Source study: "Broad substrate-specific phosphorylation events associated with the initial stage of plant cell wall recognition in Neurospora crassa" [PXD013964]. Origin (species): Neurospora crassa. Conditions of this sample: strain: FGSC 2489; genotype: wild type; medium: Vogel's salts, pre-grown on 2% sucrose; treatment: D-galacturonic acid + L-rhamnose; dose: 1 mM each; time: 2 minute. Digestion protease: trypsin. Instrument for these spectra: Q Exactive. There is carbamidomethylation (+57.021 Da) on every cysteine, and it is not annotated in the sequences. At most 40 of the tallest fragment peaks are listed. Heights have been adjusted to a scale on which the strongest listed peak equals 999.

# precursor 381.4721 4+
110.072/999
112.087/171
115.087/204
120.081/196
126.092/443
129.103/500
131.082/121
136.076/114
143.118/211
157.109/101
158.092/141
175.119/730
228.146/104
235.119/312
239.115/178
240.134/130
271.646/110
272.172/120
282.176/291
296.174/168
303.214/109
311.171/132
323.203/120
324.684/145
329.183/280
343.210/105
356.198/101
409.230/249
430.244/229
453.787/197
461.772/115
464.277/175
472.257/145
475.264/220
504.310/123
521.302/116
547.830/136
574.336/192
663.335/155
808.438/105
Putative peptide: RRPAVNATARPSAR - 90%
Modifications: none
Chemical formula: C62H111N27O18
Calculated mass: 1521.8600 Da
Error: -0.5 ppm
Explained intensity: 25%
Backbone bonds with an ion: 4 of 13
Protein: Uncharacterized protein (NCU02731, Q7SGB8)
Location: 378-391
Species: Neurospora crassa
Labelled peaks: {"175.119": "y1+", "282.176": "b5-NH3++", "430.244": "y4+", "464.277": "b4-NH3+", "112.087": "imm(R-NH3)", "472.257": "y9++", "158.092": "y1-NH3+", "228.146": "y2-H2O+", "157.109": "b2++"}